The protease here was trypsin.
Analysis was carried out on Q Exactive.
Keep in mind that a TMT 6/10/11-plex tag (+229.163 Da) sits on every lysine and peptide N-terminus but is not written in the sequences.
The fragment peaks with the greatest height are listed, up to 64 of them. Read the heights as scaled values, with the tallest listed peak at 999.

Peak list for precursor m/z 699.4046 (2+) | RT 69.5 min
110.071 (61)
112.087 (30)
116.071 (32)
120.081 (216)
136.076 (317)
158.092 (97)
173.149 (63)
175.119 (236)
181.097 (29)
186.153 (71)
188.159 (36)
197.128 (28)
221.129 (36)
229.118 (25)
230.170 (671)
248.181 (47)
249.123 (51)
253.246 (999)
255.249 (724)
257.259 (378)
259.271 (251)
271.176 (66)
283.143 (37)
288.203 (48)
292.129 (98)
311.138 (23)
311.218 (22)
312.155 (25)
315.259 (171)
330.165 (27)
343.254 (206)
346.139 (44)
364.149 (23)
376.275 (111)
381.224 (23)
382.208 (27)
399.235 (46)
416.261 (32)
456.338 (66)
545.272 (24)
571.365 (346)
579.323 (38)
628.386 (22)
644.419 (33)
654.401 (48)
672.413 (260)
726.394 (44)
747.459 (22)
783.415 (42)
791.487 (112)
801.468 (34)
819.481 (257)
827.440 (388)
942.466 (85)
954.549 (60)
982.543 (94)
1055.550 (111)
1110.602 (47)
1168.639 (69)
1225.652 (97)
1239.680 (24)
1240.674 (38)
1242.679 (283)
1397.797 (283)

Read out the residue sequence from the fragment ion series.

The neutral mass of the precursor (m/z 699.4046, 2+) is 1396.795 Da.

For the y series, read from the C-terminus and start from water plus a proton (19.018):
y1 175.119: +156.101 = R
y2 288.203: +113.084 = L/I
y3 416.261: +128.058 = Q
y4 579.323: +163.062 = Y
y5 726.394: +147.071 = F
y6 827.440: +101.046 = T
y7 942.466: +115.026 = D
y8 1055.550: +113.084 = L/I
Delta (MH+ - last y): 342.25 = L/I with the terminal +229.16

b-ion ladder, read starting at the N-terminus, from a single proton (1.007):
b1 343.254: +342.247 = L/I with the terminal +229.16
b2 456.338: +113.084 = L/I
b3 571.365: +115.027 = D
b4 672.413: +101.048 = T
b5 819.481: +147.068 = F
b6 982.543: +163.062 = Y
b7 1110.602: +128.059 = Q
Last b ion to MH+ minus water: 269.19 = a gap (could be L/I + R, in either order)

Assigned peptide LLDTFYQIR, theoretical mass 1396.792 Da. The mass differences alone cannot distinguish L from I.

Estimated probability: 99%
What each peak is: [(230.170, "tag ion"), (827.440, "y6"), (571.365, "b3"), (136.076, "immonium Y"), (1397.797, "precursor"), (672.413, "b4"), (819.481, "b5"), (175.119, "y1"), (120.081, "immonium F"), (343.254, "b1"), (315.259, "a1"), (791.487, "a5"), (1055.550, "y8"), (158.092, "y1-NH3"), (982.543, "b6"), (942.466, "y7"), (271.176, "y2-NH3"), (456.338, "b2"), (954.549, "a6"), (288.203, "y2"), (654.401, "b4-H2O"), (1110.602, "b7"), (399.235, "y3-NH3"), (726.394, "y5"), (346.139, "DTF-H2O internal"), (579.323, "y4"), (801.468, "b5-H2O"), (644.419, "a4"), (416.261, "y3"), (112.087, "immonium R-NH3"), (330.165, "LDT internal"), (312.155, "LDT-H2O internal"), (364.149, "DTF internal")]